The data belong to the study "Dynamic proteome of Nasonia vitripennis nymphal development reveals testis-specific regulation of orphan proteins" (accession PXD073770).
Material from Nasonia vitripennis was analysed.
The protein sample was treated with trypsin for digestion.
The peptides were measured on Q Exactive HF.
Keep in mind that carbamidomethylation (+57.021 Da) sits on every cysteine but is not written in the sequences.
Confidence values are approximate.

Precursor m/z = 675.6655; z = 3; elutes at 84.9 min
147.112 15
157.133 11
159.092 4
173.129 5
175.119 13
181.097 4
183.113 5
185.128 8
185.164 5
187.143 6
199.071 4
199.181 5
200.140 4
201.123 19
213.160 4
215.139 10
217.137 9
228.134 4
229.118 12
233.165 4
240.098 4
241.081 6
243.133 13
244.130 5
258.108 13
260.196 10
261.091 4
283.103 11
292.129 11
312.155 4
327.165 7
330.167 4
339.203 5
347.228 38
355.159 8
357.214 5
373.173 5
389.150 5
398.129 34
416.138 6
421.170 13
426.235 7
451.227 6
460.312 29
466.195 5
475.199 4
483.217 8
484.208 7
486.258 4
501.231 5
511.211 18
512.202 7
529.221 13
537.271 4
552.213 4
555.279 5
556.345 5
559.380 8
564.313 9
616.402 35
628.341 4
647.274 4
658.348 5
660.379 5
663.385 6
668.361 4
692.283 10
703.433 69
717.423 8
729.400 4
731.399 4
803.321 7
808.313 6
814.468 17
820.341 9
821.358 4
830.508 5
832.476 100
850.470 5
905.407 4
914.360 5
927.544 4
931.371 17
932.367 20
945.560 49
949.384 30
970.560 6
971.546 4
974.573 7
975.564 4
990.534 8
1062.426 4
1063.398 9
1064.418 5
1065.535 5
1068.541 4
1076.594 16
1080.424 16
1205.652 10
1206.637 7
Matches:
* EGNDLYQEMIESGVISLK (prob. 0.99)
Formula: C87H141N21O32S; Calculated mass: 2023.9772 Da; Precursor error: -1.3 ppm; Backbone bonds with an ion: 14 of 17; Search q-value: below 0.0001; Protein match: ATP synthase subunit beta (A0A7M6UFJ1); Location: 233-250; Protein's organism: Nasonia vitripennis; Observed mass: 2023.975 Da; Residues whose order the peaks leave open: E1-D4
Assigned peaks: y1 = 147.112, int. IS-CO = 173.129, int. IS-H2O = 183.113, int. VI-CO = 185.164, int. IS = 201.123, int. VI = 213.160, int. IE-CO = 215.139, int. DL = 229.118, int. QE-H2O = 240.098, int. IE = 243.133, int. SGV = 244.130, int. QE = 258.108, y2 = 260.196, int. EM = 261.091, b3-H2O = 283.103, int. YQ = 292.129, int. IES-H2O = 312.155, int. IES = 330.167, y3 = 347.228, int. SGVI = 357.214, int. ESGV = 373.173, int. QEM = 389.150, b4-H2O = 398.129, b4 = 416.138, int. YQE = 421.170, y4 = 460.312, a5 = 501.231, b5-H2O = 511.211, b5-NH3 = 512.202, b5 = 529.221, int. YQEM = 552.213, y5 = 559.380, y6 = 616.402, y12-H2O^2+ = 658.348, b6 = 692.283, y7 = 703.433, b7-NH3 = 803.321, y8-H2O = 814.468, b7 = 820.341, y8 = 832.476, y9-H2O = 927.544, b8-H2O = 931.371, b8-NH3 = 932.367, y9 = 945.560, b8 = 949.384, b9-H2O = 1062.426, b9-NH3 = 1063.398, y10 = 1076.594, b9 = 1080.424, y11 = 1205.652